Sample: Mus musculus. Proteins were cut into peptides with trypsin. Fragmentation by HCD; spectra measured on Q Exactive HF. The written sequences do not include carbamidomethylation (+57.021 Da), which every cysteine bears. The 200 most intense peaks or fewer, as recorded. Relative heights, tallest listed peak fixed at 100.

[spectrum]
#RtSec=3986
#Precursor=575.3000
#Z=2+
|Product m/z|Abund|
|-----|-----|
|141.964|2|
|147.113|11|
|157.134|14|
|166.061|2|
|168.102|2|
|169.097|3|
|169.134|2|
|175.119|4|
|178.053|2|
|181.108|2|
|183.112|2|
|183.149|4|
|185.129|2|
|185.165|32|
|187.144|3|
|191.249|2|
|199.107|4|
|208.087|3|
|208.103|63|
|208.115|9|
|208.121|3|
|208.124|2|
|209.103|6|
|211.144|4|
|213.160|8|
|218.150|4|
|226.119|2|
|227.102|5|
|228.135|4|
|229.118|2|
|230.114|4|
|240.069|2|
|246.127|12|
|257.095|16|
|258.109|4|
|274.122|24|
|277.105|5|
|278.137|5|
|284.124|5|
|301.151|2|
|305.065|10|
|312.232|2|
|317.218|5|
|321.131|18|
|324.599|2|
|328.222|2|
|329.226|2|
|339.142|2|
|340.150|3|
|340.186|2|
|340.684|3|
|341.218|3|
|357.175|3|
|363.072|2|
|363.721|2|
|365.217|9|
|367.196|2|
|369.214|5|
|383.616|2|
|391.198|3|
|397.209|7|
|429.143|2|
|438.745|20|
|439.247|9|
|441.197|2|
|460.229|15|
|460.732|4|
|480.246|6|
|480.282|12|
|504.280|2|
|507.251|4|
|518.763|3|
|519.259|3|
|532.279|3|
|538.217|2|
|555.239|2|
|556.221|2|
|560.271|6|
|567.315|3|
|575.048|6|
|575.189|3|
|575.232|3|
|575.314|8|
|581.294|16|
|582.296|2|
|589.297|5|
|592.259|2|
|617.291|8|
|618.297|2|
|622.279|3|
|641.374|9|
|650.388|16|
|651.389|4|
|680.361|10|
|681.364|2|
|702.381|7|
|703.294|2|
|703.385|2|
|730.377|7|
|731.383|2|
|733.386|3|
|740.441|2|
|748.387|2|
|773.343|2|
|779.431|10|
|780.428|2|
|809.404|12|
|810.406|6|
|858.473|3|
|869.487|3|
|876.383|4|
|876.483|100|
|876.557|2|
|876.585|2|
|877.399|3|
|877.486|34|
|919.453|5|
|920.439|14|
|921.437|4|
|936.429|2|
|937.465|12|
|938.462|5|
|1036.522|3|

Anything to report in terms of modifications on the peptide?
No, there is none to report.

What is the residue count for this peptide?
Length: 10 residues.

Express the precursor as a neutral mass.
1148.585 Da; that is (m/z − 1.00728) times 2.

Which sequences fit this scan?
LCPEGLYGIK
ID confidence: probable

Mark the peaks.
147.113 (y1) | 317.218 (y3) | 480.282 (y4) | 650.388 (y6) | 779.431 (y7) | 876.483 (y8) | 438.745 (y8^2) | 1036.522 (y9) | 518.763 (y9^2) | 274.122 (b2) | 858.473 (y8-18) | 246.127 (a2) | 284.124 (internal PEG) | 391.198 (internal GLYG) | 397.209 (internal PEGL) | 560.271 (internal PEGLY) | 617.291 (internal PEGLYG) | 439.247 (y8^2+i) | 618.297 (internal PEGLYG+i) | 651.389 (y6+i) | 780.428 (y7+i)
Probably mixed in: LVQEVTDFAK, charge 2, m/z 575.31; its peaks: 213.160 (b2) | 218.150 (y2) | 341.218 (b3) | 365.217 (y3) | 480.246 (y4) | 581.294 (y5) | 680.361 (y6) | 809.404 (y7) | 937.465 (y8)